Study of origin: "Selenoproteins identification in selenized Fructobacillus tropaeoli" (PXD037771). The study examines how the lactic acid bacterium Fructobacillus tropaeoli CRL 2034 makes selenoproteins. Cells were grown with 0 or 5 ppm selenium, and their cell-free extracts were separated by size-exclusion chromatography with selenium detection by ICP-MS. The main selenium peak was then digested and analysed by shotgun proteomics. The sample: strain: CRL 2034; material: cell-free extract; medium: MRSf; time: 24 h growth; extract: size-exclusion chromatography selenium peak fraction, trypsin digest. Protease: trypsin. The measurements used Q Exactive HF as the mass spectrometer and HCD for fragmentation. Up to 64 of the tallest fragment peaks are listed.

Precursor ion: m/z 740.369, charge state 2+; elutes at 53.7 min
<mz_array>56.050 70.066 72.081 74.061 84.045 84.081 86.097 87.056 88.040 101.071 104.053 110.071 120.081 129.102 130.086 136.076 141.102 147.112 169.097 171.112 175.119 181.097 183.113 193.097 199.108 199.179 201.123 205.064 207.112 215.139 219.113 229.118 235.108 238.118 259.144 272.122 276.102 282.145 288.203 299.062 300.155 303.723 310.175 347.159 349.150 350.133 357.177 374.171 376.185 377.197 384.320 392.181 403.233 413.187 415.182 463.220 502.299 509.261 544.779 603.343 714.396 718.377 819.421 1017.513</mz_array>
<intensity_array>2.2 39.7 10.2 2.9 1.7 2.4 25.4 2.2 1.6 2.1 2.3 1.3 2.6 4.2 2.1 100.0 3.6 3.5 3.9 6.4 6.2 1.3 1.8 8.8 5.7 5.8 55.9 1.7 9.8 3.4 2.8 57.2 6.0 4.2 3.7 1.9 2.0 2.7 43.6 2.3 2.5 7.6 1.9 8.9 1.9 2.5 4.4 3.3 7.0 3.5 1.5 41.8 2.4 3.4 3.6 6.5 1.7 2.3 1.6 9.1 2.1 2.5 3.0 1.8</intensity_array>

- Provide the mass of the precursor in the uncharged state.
  1478.723 Da = 2 × (m/z − 1.00728).

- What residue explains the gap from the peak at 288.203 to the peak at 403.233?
  The difference is 115.030, which corresponds to aspartate (D), residue mass 115.027.

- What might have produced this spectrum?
  DIYAPTTDTVDLR (99%)

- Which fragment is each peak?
  Imm-P (70.07), Imm-V (72.08), Imm-T (74.06), Imm-L/I (86.10), a1 (88.04), Imm-Y (136.08), internal AP-CO (141.10), internal AP (169.10), internal PT-CO (171.11), y1 (175.12), internal PT-H2O (181.10), internal PT (199.11), a2 (201.12), internal YA-CO (207.11), b2 (229.12), internal YA (235.11), internal PTT-H2O (282.15), y2 (288.20), internal PTT (300.16), b3-H2O (374.17), b3 (392.18), y3 (403.23), internal PTTD (415.18), b4 (463.22), y4 (502.30), y9^2+ (509.26), y10^2+ (544.78), y5 (603.34), y6 (718.38), y7 (819.42), y9 (1017.51)